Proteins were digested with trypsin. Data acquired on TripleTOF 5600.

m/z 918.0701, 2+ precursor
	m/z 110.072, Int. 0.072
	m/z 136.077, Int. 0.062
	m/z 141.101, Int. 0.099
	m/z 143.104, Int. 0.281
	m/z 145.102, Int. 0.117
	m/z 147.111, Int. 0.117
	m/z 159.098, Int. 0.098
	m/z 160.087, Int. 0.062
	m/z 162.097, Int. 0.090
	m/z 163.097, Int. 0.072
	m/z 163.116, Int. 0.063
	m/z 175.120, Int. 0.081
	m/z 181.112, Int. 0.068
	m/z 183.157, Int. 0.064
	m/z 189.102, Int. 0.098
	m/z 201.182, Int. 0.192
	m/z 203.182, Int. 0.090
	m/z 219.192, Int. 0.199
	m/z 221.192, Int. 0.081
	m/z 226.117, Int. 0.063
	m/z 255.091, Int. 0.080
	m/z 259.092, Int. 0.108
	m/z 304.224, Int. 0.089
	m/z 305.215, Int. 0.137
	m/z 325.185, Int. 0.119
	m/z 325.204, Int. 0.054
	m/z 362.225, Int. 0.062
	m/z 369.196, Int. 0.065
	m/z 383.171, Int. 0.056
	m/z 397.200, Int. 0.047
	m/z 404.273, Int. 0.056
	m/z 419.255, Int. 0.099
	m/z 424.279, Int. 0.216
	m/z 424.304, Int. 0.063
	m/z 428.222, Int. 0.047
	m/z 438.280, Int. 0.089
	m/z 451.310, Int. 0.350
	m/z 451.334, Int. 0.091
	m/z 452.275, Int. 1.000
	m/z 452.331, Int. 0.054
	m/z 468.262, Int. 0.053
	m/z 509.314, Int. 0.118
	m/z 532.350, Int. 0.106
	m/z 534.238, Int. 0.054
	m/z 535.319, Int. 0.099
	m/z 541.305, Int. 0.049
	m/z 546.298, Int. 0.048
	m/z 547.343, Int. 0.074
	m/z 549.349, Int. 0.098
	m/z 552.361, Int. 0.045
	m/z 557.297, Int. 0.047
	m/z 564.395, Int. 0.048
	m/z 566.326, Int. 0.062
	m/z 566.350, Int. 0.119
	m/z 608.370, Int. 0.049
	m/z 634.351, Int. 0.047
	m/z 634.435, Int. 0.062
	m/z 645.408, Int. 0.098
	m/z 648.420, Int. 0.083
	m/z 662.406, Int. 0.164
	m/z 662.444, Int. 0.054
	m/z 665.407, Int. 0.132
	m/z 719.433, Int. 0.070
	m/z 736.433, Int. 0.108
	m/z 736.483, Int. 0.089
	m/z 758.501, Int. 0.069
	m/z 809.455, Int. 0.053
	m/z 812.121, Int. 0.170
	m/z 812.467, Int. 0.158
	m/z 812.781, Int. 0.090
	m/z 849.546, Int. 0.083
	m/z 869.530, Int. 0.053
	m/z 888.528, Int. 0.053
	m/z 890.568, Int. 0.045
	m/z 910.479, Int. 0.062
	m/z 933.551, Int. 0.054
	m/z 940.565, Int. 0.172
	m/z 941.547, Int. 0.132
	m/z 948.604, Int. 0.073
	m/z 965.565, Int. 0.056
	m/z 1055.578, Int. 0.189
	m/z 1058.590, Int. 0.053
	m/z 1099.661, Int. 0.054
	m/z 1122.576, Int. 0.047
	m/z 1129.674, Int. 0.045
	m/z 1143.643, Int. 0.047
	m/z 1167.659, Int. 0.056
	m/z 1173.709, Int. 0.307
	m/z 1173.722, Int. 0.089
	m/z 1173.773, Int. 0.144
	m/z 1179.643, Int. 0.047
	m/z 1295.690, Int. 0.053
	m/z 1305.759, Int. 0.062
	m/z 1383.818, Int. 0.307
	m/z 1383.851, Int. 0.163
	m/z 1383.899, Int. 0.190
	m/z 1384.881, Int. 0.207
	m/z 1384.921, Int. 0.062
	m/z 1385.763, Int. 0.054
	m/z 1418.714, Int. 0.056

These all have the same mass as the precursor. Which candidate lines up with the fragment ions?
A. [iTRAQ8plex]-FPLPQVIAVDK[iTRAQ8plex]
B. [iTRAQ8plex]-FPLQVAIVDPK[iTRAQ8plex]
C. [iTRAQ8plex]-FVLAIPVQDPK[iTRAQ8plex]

Select A ([iTRAQ8plex]-FPLPQVIAVDK[iTRAQ8plex]). b and y ions matched in the spectrum: 10 for A, 6 for B and 3 for C.

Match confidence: very strong, 99%
Explained peaks: 451.310 (y1); 566.350 (y2); 665.407 (y3); 736.433 (y4); 849.546 (y5); 948.604 (y6); 1173.709 (y8); 1383.851 (y10); 452.275 (b1); 662.406 (b3); 1099.661 (b7); 719.433 (y4-NH3); 869.530 (b5-H2O); 424.279 (a1); 634.435 (a3); 325.185 (internal PQV); 535.319 (internal PLPQV); 608.370 (internal PQVIAV)